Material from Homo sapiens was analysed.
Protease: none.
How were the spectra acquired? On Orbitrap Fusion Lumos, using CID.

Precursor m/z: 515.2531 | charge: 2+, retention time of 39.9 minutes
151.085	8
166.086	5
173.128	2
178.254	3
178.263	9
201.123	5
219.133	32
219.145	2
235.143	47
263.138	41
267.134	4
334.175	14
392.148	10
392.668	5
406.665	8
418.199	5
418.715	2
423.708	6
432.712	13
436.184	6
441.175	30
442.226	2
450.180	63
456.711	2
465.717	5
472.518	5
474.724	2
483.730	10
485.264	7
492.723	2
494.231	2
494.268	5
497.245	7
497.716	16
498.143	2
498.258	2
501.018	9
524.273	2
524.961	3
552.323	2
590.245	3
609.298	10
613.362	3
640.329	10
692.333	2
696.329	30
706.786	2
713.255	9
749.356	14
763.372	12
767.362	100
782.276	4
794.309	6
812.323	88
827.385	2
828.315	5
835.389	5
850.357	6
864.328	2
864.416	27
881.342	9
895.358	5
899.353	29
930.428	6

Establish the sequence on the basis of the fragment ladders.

The precursor, m/z 515.2531 with charge state 2+, has neutral mass 1028.492 Da.

From the C-terminus, the y series, with water plus one proton (19.018) as its origin:
y1 166.086: +147.068 = F
y2 267.134: +101.048 = T
y4 494.268: +227.134 = a mass that would fit A + R, or L/I + N, or Q + V
y5 609.298: +115.030 = D
y6 696.329: +87.031 = S
y7 767.362: +71.033 = A
y8 930.428: +163.066 = Y
Last y ion to MH+: 99.07 = V

b fragments, read from the N-terminus, starting with one proton (1.007):
b2 263.138: +262.131 = a mass that would fit V + Y
b3 334.175: +71.037 = A
b(n) 692.333: +358.158 = an unresolved gap
b(n) 763.372: +71.039 = A
b(n) 864.416: +101.044 = T
Whole peptide (MH+, less water) minus the last b ion: 147.07 = F

Joining the ladders at b 692.333 and y 494.268: 156.09 = R

The spectrum is assigned to VYASDRATF, calculated mass 1028.493 Da.

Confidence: confident, 99%
Peak annotations: 166.086 [y(1)], 235.143 [a(2)], 263.138 [b(2)], 267.134 [y(2)], 334.175 [b(3)], 423.708 [b(8)-H2O 2+], 432.712 [b(8) 2+], 456.711 [y(8)-H2O 2+], 465.717 [y(8) 2+], 494.268 [y(4)], 609.298 [y(5)], 692.333 [b(6)], 696.329 [y(6)], 749.356 [y(7)-H2O], 763.372 [b(7)], 767.362 [y(7)], 864.416 [b(8)], 930.428 [y(8)]